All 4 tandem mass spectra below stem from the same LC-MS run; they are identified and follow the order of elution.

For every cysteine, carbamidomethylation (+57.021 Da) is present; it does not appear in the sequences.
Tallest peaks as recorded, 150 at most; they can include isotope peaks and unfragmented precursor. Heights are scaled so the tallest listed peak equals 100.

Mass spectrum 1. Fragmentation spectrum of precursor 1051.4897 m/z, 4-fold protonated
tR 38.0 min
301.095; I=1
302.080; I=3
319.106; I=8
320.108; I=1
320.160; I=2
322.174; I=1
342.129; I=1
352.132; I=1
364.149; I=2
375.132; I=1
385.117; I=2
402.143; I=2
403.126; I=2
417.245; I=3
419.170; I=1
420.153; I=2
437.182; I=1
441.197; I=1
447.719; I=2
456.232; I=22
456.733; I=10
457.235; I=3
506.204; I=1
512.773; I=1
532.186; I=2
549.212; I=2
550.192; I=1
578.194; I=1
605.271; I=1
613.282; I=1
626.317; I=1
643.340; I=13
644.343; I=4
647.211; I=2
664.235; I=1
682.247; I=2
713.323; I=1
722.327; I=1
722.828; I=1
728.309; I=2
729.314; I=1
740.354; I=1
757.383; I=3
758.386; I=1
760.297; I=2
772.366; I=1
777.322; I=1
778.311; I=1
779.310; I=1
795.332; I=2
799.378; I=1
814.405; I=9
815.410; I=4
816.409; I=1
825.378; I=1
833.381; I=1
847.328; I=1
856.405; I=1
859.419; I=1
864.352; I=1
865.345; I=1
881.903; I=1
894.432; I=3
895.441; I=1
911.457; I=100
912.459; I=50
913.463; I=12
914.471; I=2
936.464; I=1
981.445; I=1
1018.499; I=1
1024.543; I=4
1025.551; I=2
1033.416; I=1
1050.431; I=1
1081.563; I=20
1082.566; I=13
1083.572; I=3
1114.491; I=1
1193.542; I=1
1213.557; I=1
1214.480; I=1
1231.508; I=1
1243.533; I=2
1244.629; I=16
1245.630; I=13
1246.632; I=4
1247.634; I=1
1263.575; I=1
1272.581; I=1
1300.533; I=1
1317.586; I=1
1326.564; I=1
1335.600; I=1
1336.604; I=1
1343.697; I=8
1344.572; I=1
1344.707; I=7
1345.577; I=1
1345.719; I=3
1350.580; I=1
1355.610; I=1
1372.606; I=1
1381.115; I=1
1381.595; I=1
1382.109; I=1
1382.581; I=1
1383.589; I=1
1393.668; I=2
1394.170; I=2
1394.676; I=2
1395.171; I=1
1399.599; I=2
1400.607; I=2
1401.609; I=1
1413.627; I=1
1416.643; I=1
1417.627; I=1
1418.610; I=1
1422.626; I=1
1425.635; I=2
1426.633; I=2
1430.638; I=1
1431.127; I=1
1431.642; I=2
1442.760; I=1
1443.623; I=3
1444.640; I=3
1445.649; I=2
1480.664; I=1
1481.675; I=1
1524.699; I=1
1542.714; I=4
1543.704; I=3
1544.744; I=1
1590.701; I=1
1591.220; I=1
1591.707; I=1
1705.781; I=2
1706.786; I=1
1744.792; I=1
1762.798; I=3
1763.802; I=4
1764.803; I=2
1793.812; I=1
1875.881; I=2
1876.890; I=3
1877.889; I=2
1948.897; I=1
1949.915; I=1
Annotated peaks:
* 417.25 = y3
* 643.34 = y5
* 322.17 = y5²⁺
* 757.38 = y6
* 814.41 = y7
* 911.46 = y8
* 456.23 = y8²⁺
* 1024.54 = y9
* 512.77 = y9²⁺
* 1081.56 = y10
* 1244.63 = y11
* 1343.70 = y12
* 1442.76 = y13
* 1393.67 = y24²⁺
* 319.11 = b3
* 420.15 = b4
* 682.25 = b6
* 795.33 = b7
* 1231.51 = b10
* 1430.64 = b24²⁺
* 626.32 = y5-NH3
* 740.35 = y6-NH3
* 894.43 = y8-NH3
* 447.72 = y8-NH3²⁺
* 301.10 = b3-H2O
* 302.08 = b3-NH3
* 402.14 = b4-H2O
* 403.13 = b4-NH3
* 549.21 = b5-H2O
* 550.19 = b5-NH3
* 664.24 = b6-H2O
* 777.32 = b7-H2O
* 778.31 = b7-NH3
* 864.35 = b8-H2O
* 865.35 = b8-NH3
* 1214.48 = b10-NH3
* 1300.53 = b11-H2O
* 1399.60 = b12-H2O
* 320.16 = internal VYG
* 364.15 = internal TFD
* 419.17 = internal SWY-H2O
* 437.18 = internal SWY
* 613.28 = internal PKEEE
* 728.31 = internal PKEEED
* 320.11 = b3+i
* 456.73 = y8²⁺+i
* 457.24 = y8²⁺+2i
* 644.34 = y5+i
* 729.31 = internal PKEEED+i
* 758.39 = y6+i
* 779.31 = b7-NH3+i
* 815.41 = y7+i
* 816.41 = y7+2i
* 895.44 = y8-NH3+i
* 912.46 = y8+i
* 913.46 = y8+2i
* 914.47 = y8+3i
* 1025.55 = y9+i
* 1082.57 = y10+i
* 1083.57 = y10+2i
* 1245.63 = y11+i
* 1246.63 = y11+2i
* 1247.63 = y11+3i
* 1344.71 = y12+i
* 1345.72 = y12+2i
* 1394.17 = y24²⁺+i
* 1394.68 = y24²⁺+2i
* 1395.17 = y24²⁺+3i
* 1400.61 = b12-H2O+i
* 1401.61 = b12-H2O+2i
* 1431.13 = b24²⁺+i
Interpretation: NGM[Oxidation]TFDLSWYSVPKEEEDKEEETVVYGIPGNPELER
Confidence: 90%
Precursor mass error: -0.4 ppm

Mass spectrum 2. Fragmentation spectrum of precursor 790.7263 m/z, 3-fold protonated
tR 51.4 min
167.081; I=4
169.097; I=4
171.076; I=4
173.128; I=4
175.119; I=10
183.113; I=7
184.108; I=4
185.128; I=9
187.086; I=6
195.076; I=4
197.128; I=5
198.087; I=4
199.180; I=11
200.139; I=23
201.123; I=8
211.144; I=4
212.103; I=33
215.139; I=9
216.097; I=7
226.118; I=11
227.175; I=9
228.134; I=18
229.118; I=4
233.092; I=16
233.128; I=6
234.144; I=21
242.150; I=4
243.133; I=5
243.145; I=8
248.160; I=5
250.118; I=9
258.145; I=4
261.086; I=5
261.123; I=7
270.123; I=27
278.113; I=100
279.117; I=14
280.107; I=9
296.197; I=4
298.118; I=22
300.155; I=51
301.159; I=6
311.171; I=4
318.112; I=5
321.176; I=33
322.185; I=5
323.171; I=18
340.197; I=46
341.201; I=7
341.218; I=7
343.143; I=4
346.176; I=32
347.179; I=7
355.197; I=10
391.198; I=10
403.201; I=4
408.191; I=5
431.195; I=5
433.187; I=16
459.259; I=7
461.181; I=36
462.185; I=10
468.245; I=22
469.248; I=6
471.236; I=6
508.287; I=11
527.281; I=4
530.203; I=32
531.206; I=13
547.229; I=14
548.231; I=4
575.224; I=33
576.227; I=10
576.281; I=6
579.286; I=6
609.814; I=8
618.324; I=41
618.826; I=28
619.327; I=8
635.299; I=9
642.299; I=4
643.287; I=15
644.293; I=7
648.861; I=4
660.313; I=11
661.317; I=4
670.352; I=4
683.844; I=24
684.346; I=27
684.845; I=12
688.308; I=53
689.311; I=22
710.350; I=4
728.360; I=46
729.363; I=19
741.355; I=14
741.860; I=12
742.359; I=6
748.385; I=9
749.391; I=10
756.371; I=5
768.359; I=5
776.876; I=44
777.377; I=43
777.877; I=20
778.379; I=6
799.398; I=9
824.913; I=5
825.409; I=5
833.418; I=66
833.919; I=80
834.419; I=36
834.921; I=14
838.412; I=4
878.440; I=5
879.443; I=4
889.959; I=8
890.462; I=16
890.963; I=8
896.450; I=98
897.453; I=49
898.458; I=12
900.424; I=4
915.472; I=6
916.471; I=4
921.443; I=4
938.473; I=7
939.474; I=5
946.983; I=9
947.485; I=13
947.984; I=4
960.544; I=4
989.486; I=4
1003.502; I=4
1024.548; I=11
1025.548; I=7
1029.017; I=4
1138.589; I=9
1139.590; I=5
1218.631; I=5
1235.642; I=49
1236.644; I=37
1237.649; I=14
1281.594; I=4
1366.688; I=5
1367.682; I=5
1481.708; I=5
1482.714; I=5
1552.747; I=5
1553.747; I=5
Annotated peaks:
* 234.14 = y2
* 321.18 = y3
* 468.25 = y4
* 728.36 = y6
* 799.40 = y7
* 896.45 = y8
* 1024.55 = y9
* 1138.59 = y10
* 1235.64 = y11
* 618.32 = y11²⁺
* 1366.69 = y12
* 683.84 = y12²⁺
* 1481.71 = y13
* 741.36 = y13²⁺
* 1552.75 = y14
* 776.88 = y14²⁺
* 833.42 = y15²⁺
* 889.96 = y16²⁺
* 946.98 = y17²⁺
* 710.35 = y6-H2O
* 391.20 = y7-H2O²⁺
* 878.44 = y8-H2O
* 609.81 = y11-NH3²⁺
* 768.36 = y14-NH3²⁺
* 824.91 = y15-NH3²⁺
* 938.47 = y17-NH3²⁺
* 298.12 = b2-NH3
* 461.18 = b3-NH3
* 575.22 = b4-NH3
* 688.31 = b5-NH3
* 1553.75 = b13-H2O
* 169.10 = internal PA
* 184.11 = internal PN-CO
* 185.13 = internal LA
* 199.18 = internal IL-CO
* 200.14 = internal NI-CO
* 212.10 = internal PN
* 227.18 = internal IL
* 228.13 = internal NI
* 233.13 = internal PY-CO
* 243.15 = internal NK
* 250.12 = internal YN-CO
* 261.12 = internal PY
* 278.11 = internal YN
* 300.16 = internal LAD
* 318.11 = internal ADM
* 340.20 = internal PNK
* 341.22 = internal NIL
* 343.14 = internal MPN
* 408.19 = internal PYF
* 431.20 = internal LADM
* 471.24 = internal MPNK
* 508.29 = internal PNKPA
* 576.28 = internal PAPYF
* 279.12 = internal YN+i
* 301.16 = internal LAD+i
* 341.20 = internal PNK+i
* 462.19 = b3-NH3+i
* 469.25 = y4+i
* 576.23 = b4-NH3+i
* 618.83 = y11²⁺+i
* 619.33 = y11²⁺+2i
* 684.35 = y12²⁺+i
* 684.85 = y12²⁺+2i
* 689.31 = b5-NH3+i
* 729.36 = y6+i
* 741.86 = y13²⁺+i
* 742.36 = y13²⁺+2i
* 777.38 = y14²⁺+i
* 777.88 = y14²⁺+2i
* 778.38 = y14²⁺+3i
* 825.41 = y15-NH3²⁺+i
* 833.92 = y15²⁺+i
* 834.42 = y15²⁺+2i
* 834.92 = y15²⁺+3i
* 879.44 = y8-H2O+i
* 890.46 = y16²⁺+i
* 890.96 = y16²⁺+2i
* 897.45 = y8+i
* 898.46 = y8+2i
* 947.49 = y17²⁺+i
* 947.98 = y17²⁺+2i
* 1025.55 = y9+i
* 1139.59 = y10+i
* 1236.64 = y11+i
* 1237.65 = y11+2i
* 1367.68 = y12+i
* 1482.71 = y13+i
Interpretation: QWYNILADMPNKPAPYFSSK
Confidence: 98%
Precursor mass error: +2.4 ppm

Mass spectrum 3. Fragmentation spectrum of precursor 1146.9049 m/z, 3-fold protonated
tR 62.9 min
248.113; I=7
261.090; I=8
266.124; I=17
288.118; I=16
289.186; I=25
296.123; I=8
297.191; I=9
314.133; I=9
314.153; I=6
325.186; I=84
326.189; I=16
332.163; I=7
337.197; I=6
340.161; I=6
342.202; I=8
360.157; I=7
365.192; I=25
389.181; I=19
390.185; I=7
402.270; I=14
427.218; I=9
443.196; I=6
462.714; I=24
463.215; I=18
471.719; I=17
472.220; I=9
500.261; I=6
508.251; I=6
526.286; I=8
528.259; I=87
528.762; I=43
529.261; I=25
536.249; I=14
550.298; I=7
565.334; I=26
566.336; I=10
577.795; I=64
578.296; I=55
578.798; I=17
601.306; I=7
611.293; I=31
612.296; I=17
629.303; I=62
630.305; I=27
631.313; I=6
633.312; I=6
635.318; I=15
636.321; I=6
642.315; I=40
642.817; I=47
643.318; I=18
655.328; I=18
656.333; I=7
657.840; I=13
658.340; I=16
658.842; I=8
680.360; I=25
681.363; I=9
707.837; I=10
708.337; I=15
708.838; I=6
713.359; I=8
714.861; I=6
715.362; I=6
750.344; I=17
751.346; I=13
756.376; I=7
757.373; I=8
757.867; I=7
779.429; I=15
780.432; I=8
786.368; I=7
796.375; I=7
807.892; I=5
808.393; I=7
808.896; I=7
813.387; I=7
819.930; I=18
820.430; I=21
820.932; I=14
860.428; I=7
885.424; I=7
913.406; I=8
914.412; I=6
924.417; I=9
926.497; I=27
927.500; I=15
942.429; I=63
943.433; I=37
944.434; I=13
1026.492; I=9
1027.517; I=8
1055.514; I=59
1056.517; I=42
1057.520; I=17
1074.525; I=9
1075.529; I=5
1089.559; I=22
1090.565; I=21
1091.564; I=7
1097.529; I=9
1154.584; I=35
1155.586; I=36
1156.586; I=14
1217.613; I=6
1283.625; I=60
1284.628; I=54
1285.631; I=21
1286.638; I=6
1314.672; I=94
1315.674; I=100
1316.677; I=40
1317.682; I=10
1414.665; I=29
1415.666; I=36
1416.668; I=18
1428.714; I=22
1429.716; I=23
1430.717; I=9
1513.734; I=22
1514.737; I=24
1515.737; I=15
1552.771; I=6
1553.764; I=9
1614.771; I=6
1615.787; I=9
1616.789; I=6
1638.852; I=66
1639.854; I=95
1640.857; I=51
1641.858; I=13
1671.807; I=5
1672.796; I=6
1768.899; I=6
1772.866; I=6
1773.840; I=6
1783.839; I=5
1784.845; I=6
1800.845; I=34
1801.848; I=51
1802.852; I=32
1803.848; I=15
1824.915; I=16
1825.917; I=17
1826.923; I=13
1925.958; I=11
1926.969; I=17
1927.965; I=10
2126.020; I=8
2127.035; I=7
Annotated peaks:
* 289.19 = y3
* 402.27 = y4
* 565.33 = y5
* 680.36 = y6
* 779.43 = y7
* 926.50 = y8
* 1089.56 = y9
* 1217.61 = y10
* 1314.67 = y11
* 657.84 = y11²⁺
* 1428.71 = y12
* 714.86 = y12²⁺
* 1638.85 = y14
* 819.93 = y14²⁺
* 1824.92 = y16
* 1925.96 = y17
* 266.12 = b3
* 365.19 = b4
* 528.26 = b5
* 629.30 = b6
* 813.39 = b8
* 942.43 = b9
* 471.72 = b9²⁺
* 1055.51 = b10
* 1154.58 = b11
* 577.80 = b11²⁺
* 1283.63 = b12
* 642.32 = b12²⁺
* 1414.67 = b13
* 707.84 = b13²⁺
* 1513.73 = b14
* 757.37 = b14²⁺
* 1614.77 = b15
* 807.89 = b15²⁺
* 1671.81 = b16
* 1800.85 = b17
* 248.11 = b3-H2O
* 611.29 = b6-H2O
* 924.42 = b9-H2O
* 462.71 = b9-H2O²⁺
* 633.31 = b12-H2O²⁺
* 337.20 = a4
* 500.26 = a5
* 601.31 = a6
* 1027.52 = a10
* 261.09 = internal EM
* 288.12 = internal TGE
* 296.12 = internal PSE-H2O
* 314.13 = internal PSE
* 314.15 = internal MVT-H2O
* 325.19 = internal PLN
* 332.16 = internal MVT
* 340.16 = internal NPQ
* 342.20 = internal ELV
* 360.16 = internal VEM
* 389.18 = internal PQY
* 427.22 = internal PSEL
* 463.22 = internal DYLA
* 526.29 = internal PSELV
* 536.25 = internal PQYF
* 550.30 = internal PLNPQ
* 635.32 = internal PQYFV
* 655.33 = internal PSELVE
* 713.36 = internal PLNPQY
* 750.34 = internal PQYFVD
* 326.19 = internal PLN+i
* 390.19 = internal PQY+i
* 472.22 = b9²⁺+i
* 529.26 = b5+i
* 566.34 = y5+i
* 578.30 = b11²⁺+i
* 578.80 = b11²⁺+2i
* 612.30 = b6-H2O+i
* 630.31 = b6+i
* 631.31 = b6+2i
* 636.32 = internal PQYFV+i
* 642.82 = b12²⁺+i
* 643.32 = b12²⁺+2i
* 656.33 = internal PSELVE+i
* 658.34 = y11²⁺+i
* 658.84 = y11²⁺+2i
* 681.36 = y6+i
* 708.34 = b13²⁺+i
* 708.84 = b13²⁺+2i
* 715.36 = y12²⁺+i
* 751.35 = internal PQYFVD+i
* 757.87 = b14²⁺+i
* 780.43 = y7+i
* 808.39 = b15²⁺+i
* 808.90 = b15²⁺+2i
* 820.43 = y14²⁺+i
* 820.93 = y14²⁺+2i
* 927.50 = y8+i
* 943.43 = b9+i
* 944.43 = b9+2i
* 1056.52 = b10+i
* 1057.52 = b10+2i
* 1090.57 = y9+i
* 1091.56 = y9+2i
* 1155.59 = b11+i
* 1156.59 = b11+2i
* 1284.63 = b12+i
* 1285.63 = b12+2i
* 1286.64 = b12+3i
* 1315.67 = y11+i
* 1316.68 = y11+2i
* 1317.68 = y11+3i
* 1415.67 = b13+i
* 1416.67 = b13+2i
* 1429.72 = y12+i
* 1430.72 = y12+2i
* 1514.74 = b14+i
* 1515.74 = b14+2i
* 1615.79 = b15+i
* 1616.79 = b15+2i
* 1639.85 = y14+i
* 1640.86 = y14+2i
* 1641.86 = y14+3i
* 1672.80 = b16+i
* 1801.85 = b17+i
* 1802.85 = b17+2i
* 1803.85 = b17+3i
* 1825.92 = y16+i
* 1826.92 = y16+2i
* 1926.97 = y17+i
* 1927.97 = y17+2i
Interpretation: HGAVYTPSELVEMVTGEPLNPQYFVDYLAAK
Confidence: 99%
Precursor mass error: +2.2 ppm

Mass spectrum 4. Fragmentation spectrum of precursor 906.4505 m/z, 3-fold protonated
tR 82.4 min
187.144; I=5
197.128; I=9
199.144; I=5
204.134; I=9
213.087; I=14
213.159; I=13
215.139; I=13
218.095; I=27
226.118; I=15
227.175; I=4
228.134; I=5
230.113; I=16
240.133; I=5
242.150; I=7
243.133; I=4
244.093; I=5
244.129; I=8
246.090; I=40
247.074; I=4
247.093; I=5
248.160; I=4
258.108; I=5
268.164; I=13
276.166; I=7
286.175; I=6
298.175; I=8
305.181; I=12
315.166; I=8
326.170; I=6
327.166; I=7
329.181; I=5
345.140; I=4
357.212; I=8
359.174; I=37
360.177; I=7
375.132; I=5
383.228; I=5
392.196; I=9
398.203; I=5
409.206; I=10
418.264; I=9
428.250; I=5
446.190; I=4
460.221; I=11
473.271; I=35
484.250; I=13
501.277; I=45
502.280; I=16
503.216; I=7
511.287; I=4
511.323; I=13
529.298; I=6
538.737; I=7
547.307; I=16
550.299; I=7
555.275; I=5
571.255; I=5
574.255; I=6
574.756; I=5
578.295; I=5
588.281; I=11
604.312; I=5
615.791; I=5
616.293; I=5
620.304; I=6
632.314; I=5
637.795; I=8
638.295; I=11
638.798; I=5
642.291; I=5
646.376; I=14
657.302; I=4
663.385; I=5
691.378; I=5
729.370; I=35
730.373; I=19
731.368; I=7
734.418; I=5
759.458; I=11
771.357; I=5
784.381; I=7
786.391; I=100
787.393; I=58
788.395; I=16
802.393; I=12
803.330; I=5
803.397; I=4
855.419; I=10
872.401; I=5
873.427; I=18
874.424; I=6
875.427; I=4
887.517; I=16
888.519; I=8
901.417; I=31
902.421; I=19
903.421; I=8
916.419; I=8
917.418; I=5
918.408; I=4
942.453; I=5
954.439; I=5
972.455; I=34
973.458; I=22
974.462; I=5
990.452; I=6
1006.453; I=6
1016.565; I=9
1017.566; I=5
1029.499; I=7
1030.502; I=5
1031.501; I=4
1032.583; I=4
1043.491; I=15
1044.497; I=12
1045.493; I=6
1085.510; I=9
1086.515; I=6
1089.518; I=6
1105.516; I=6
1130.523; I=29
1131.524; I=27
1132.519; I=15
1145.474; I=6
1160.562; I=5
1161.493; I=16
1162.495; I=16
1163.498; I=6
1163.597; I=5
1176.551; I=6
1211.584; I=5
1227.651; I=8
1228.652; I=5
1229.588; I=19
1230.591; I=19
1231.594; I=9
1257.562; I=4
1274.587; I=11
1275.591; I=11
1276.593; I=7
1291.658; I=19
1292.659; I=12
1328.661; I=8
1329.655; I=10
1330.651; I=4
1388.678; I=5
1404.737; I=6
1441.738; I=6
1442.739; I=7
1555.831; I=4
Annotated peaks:
* 248.16 = y2
* 473.27 = y4
* 620.30 = y5
* 1006.45 = y9
* 1105.52 = y10
* 1176.55 = y11
* 246.09 = b2
* 359.17 = b3
* 460.22 = b4
* 588.28 = b6
* 1442.74 = b15
* 228.13 = y4-H2O²⁺
* 942.45 = y9-CH4SO
* 571.26 = b6-NH3
* 657.30 = b7-H2O
* 218.10 = a2
* 247.09 = b2+i
* 360.18 = b3+i
Interpretation: NMITGASQADAAVLVVAVDDGVM[Oxidation]PQTK
Confidence: 90%
Precursor mass error: -4.2 ppm

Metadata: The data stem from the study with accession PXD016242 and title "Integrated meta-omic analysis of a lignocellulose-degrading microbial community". Digestion enzyme: trypsin. Fragmentation by HCD; spectra measured on Q Exactive.